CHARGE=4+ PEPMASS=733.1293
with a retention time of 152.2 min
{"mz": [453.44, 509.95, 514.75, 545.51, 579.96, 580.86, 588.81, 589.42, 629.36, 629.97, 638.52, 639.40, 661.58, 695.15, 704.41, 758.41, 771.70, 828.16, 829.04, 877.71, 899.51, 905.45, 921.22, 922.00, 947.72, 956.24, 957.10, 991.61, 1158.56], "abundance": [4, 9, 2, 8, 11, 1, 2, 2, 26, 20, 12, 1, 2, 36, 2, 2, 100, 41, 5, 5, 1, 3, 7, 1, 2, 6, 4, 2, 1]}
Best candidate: [TMT6plex]-DADVQFLASVLPPDTDPAFFEHLR
Certainty: probable, 90%
PTMs: a TMT 6/10/11-plex tag on the N-terminus
Molecular formula: C132[13C]4H202N31[15N]O40
Precursor mass error: +0.7 ppm
Explained intensity: 69%
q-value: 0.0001
From protein: Nicotinate phosphoribosyltransferase (NAPRT, Q6XQN6)
Residues: 74-97
Species: Homo sapiens
Observed mass: 2928.488 Da
Order taken from the database: D1-Q5, P12-R24
Interpreted peaks: 771.70 = y13++, 828.16 = y14++, 877.71 = y15++, 921.22 = y16++, 758.41 = b5, 905.45 = b6, 453.44 = b6++, 509.95 = b7++, 545.51 = b8++, 588.81 = b9++, 695.15 = b11++, 947.72 = y17-H2O++

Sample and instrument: The material is from Homo sapiens. Sample details: fraction: 5. Digest: trypsin. These are CID spectra acquired on Orbitrap Fusion Lumos. Fragment tolerance: 0.5 m/z.